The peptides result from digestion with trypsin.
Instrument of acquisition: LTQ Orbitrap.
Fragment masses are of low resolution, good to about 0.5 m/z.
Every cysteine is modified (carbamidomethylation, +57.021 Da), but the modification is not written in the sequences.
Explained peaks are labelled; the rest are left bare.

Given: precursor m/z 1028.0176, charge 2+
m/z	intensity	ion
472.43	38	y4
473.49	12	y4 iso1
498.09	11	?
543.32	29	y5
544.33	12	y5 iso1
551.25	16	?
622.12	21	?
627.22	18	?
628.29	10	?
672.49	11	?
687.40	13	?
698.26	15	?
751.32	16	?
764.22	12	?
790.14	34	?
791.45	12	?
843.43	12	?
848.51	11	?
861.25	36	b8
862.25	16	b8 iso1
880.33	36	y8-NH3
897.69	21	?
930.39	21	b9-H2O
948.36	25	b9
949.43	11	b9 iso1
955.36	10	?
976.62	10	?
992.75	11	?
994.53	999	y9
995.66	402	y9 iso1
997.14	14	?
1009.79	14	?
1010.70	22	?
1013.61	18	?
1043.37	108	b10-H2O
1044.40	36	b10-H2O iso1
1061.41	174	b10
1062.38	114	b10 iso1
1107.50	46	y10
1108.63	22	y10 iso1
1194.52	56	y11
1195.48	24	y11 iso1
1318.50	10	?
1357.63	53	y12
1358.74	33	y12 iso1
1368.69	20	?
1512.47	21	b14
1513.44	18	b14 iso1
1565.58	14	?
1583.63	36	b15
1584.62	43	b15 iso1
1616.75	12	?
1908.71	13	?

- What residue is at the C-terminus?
  Residue: lysine (K).

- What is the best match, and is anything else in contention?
  APSLAEEYSLPPQEAPVEK
Estimated probability: 99%